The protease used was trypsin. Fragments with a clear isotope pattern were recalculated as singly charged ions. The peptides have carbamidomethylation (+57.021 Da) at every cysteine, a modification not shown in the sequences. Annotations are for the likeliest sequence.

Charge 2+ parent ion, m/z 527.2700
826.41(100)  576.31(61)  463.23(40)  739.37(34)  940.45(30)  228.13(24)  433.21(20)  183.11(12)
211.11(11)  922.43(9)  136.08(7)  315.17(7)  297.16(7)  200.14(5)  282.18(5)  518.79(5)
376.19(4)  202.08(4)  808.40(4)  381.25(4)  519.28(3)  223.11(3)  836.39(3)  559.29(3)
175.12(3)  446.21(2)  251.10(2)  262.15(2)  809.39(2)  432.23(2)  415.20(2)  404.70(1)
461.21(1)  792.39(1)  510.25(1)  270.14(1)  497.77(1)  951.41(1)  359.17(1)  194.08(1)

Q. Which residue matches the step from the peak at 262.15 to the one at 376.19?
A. The gap comes to 114.04. The residue that fits is asparagine (N), residue mass 114.04.

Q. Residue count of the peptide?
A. A total of 9 residues.

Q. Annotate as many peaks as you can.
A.
y1+	175.12
y2+	262.15
y3+	376.19
y4+	463.23
y5+	576.31
y6+	739.37
y7+	826.41
y8+	940.45
b2+	228.13
b3+	315.17
b7+	792.39
y3-NH3+	359.17
y5-NH3+	559.29
y7-H2O+	808.40
y7-NH3+	809.39
y7-H2O++	404.70
y8-H2O+	922.43
b2-NH3+	211.11
b3-H2O+	297.16
b4-NH3+	461.21
a2+	200.14
internal NS	202.08
internal SY-CO	223.11
internal SY	251.10
immonium Y	136.08

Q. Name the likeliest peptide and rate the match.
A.
1. LNSYLSNSR [0.99]

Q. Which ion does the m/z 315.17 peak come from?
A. m/z 315.17 corresponds to b3+, i.e. the first 3 residues (LNS), charge 1+.

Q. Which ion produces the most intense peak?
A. Ion: y7+. m/z: 826.41. Corresponds to the last 7 residues (SYLSNSR), charge 1+.

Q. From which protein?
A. Nuclear RNA export factor 1 (LOC113495664, A0A7E5VQ76, Trichoplusia ni), residues 411 to 419.

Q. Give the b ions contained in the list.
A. b2, b3 and b7.